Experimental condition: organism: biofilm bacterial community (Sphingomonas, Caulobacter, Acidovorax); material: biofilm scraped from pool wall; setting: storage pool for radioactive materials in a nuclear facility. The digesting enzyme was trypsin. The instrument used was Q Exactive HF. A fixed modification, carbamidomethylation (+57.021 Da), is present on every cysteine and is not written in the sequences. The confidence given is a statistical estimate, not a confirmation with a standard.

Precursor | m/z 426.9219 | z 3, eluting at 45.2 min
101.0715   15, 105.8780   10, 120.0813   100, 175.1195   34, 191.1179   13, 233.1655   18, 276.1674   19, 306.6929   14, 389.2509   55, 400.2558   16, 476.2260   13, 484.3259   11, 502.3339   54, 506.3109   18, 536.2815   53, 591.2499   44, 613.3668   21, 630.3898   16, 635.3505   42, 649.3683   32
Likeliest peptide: LHDIGIQLLTR
Conf.: 0.99
Modified residues: none
Molecular formula: C57H99N17O16
Monoisotopic mass: 1277.7456 Da
Precursor mass error: -1.3 ppm
Bond coverage: 6 of 10
Measured neutral mass: 1277.744 Da
Order not shown by the fragments: L1-G5
Annotated peaks:
101.07 Imm-Q
175.12 y1
276.17 y2
306.69 y5-H2O²⁺
389.25 y3
484.33 y4-H2O
502.33 y4
536.28 b5
613.37 y5-NH3
630.39 y5
649.37 b6